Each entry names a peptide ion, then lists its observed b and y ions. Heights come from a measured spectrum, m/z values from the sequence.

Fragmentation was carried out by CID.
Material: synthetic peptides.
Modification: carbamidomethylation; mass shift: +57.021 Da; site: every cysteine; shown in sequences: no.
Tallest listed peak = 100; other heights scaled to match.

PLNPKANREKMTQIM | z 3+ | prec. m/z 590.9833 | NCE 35
211.144 12 b2
263.142 25 y2
311.190 2 b6^2
325.187 21 b3
368.211 1 b7^2
376.196 3 y6^2
391.201 3 y3
422.240 5 b4
446.262 7 b8^2
492.249 17 y4
510.783 14 b9^2
550.335 14 b5
574.830 39 b10^2
575.789 24 y9^2
611.308 5 y10^2
621.372 3 b6
623.289 6 y5
640.351 18 b11^2
675.355 10 y11^2
690.874 6 b12^2
723.881 49 y12^2
735.415 7 b7
751.384 6 y6
754.904 80 b13^2
780.903 63 y13^2
811.446 100 b14^2
837.445 25 y14^2
880.427 2 y7
891.516 1 b8
1020.559 1 b9
1036.528 1 y8
1148.653 2 b10
1150.571 1 y9
1221.608 1 y10

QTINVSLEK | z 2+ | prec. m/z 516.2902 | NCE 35
147.113 1 y1
230.114 4 b2
276.155 5 y2
288.174 1 y5^2
343.198 1 b3
345.195 1 y6^2
389.239 7 y3
401.737 9 y7^2
452.261 1 y8^2
457.241 1 b4
476.271 100 y4
556.309 1 b5
575.340 20 y5
643.341 1 b6
689.383 27 y6
756.425 1 b7
802.467 13 y7
885.468 3 b8
903.515 2 y8

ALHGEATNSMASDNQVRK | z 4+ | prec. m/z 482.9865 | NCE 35
147.113 1 y1
152.111 1 y2^2
177.452 1 y4^3
185.128 1 b2
215.466 1 y5^3
254.629 1 b5^2
265.674 1 y4^2
282.819 1 y7^3
290.148 1 b6^2
303.214 1 y2
306.498 1 y8^3
322.696 9 y5^2
340.672 7 b7^2
350.178 4 y9^3
379.189 7 y10^3
379.209 7 b4
380.209 8 y6^2
397.693 6 b8^2
402.282 1 y3
417.203 8 y11^3
423.725 13 y7^2
441.209 10 b9^2
450.886 8 y12^3
459.244 51 y8^2
474.565 100 y13^3
506.729 5 b10^2
508.251 3 b5
517.579 1 y14^3
524.764 20 y9^2
530.341 3 y4
536.586 1 y15^3
542.248 2 b11^2
568.280 32 y10^2
579.289 5 b6
582.273 1 y16^3
585.764 1 b12^2
619.967 1 y17^3
625.301 21 y11^2
643.278 1 b13^2
644.384 1 y5
675.825 1 y12^2
680.336 6 b7
700.299 1 b14^2
711.344 1 y13^2
759.411 1 y6
764.328 1 b15^2
775.865 1 y14^2
794.379 4 b8
846.443 1 y7
872.905 1 y16^2
881.411 2 b9
1012.452 1 b10